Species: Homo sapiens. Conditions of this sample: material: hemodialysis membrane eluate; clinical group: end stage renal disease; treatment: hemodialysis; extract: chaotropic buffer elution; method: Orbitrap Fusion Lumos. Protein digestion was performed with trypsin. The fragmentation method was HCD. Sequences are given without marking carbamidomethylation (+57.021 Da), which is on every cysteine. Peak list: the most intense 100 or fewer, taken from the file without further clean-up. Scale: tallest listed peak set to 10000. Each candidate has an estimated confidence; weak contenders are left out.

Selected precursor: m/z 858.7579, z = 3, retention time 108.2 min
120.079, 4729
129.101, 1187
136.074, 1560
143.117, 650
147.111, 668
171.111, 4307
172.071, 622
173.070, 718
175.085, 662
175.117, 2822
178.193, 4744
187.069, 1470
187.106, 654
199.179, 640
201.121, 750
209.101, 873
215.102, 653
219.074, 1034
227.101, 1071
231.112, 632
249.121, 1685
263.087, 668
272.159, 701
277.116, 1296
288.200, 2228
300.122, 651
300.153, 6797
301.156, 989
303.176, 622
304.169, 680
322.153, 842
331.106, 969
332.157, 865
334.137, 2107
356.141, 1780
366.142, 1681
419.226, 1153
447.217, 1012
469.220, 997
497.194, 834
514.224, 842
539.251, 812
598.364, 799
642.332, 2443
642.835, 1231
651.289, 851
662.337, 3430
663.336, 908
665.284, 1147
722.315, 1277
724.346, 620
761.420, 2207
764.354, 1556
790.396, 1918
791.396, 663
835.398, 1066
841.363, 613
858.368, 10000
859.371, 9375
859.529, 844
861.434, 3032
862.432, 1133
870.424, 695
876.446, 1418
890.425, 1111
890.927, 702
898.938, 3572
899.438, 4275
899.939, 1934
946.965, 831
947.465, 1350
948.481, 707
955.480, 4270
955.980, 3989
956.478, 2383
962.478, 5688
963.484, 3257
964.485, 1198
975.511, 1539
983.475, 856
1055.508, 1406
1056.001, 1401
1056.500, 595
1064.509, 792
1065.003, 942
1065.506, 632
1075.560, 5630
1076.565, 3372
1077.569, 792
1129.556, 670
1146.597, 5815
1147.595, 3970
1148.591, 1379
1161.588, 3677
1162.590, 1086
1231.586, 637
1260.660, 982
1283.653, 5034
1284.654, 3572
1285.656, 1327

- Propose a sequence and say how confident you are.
  LGEFW[+31.9898]LGNDNIHALTAQGTSELR
Match confidence: 0.90

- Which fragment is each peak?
  120.079 immonium F, 143.117 a2, 171.111 b2, 172.071 internal GN, 175.117 y1, 187.069 internal GE, 209.101 internal HA, 249.121 internal EF-28, 272.159 a3, 277.116 internal EF, 288.200 y2, 300.153 b3, 301.156 b3 isotope, 332.157 internal W[+31.9898]L, 334.137 internal GEF, 366.142 internal FW[+31.9898], 419.226 a4, 447.217 b4, 642.332 y12^2, 642.835 y12^2 isotope, 662.337 y6, 663.336 y6 isotope, 665.284 b5, 790.396 y7, 791.396 y7 isotope, 835.398 b7, 861.434 y8, 862.432 y8 isotope, 870.424 y16^2, 890.425 y17-17^2, 890.927 y17-17^2 isotope, 898.938 y17^2, 899.438 y17^2 isotope, 899.939 y17^2 2nd isotope, 946.965 y18-17^2, 947.465 y18-17^2 isotope, 955.480 y18^2, 955.980 y18^2 isotope, 956.478 y18^2 2nd isotope, 962.478 y9, 963.484 y9 isotope, 964.485 y9 2nd isotope, 1055.508 y19-18^2, 1056.001 y19-18^2 isotope, 1056.500 y19-18^2 2nd isotope, 1064.509 y19^2, 1065.003 y19^2 isotope, 1065.506 y19^2 2nd isotope, 1075.560 y10, 1076.565 y10 isotope, 1077.569 y10 2nd isotope, 1146.597 y11, 1147.595 y11 isotope, 1148.591 y11 2nd isotope, 1283.653 y12, 1284.654 y12 isotope, 1285.656 y12 2nd isotope

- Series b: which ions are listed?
  b2, b3, b4, b5 and b7.

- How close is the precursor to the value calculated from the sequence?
  m/z (calc) = 858.7576; error = +0.3 ppm.

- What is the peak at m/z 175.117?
  You are looking at y1 at m/z 175.117, which corresponds to the last residue (R), charge 1+.

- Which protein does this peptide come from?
  Ficolin-2 (FCN2, Q15485), residues 170 to 192.